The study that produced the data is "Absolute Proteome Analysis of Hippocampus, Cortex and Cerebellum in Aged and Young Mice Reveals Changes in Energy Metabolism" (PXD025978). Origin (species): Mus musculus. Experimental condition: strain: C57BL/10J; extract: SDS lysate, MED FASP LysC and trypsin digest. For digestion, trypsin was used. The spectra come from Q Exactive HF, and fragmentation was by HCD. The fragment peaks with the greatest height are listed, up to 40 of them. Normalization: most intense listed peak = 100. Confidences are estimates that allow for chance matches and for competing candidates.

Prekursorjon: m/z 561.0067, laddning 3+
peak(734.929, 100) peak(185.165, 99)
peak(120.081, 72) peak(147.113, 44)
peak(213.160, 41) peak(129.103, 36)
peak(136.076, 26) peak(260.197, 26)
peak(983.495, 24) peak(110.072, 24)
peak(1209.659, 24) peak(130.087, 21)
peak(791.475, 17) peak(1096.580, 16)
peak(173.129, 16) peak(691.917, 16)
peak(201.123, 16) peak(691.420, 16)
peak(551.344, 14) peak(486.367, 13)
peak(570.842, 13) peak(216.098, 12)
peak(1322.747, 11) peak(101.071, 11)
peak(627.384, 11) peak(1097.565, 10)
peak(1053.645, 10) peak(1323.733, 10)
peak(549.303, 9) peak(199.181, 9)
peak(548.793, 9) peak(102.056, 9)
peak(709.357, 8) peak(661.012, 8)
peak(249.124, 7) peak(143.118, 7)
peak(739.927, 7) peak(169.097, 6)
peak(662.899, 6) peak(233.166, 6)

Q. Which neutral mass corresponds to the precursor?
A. 1679.998 Da. Working: subtract the proton mass 1.00728 from the m/z, then multiply by 3.

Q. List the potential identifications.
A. VLSGALSPGRAADLLLK (confidence 99%)

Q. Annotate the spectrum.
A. 147.113: y1; 260.197: y2; 486.367: y4; 1053.645: y10; 570.842: y11(2+); 627.384: y12(2+); 662.899: y13(2+); 691.420: y14(2+); 734.929: y15(2+); 791.475: y16(2+); 213.160: b2; 129.103: y1-H2O; 130.087: y1-NH3; 185.165: a2; 173.129: int LS-CO; 201.123: int LS; 216.098: int SGA; 691.917: y14(2+) M+1

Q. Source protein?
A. Methylmalonic aciduria type A homolog, mitochondrial (Mmaa, Q8C7H1), residues 393 to 409.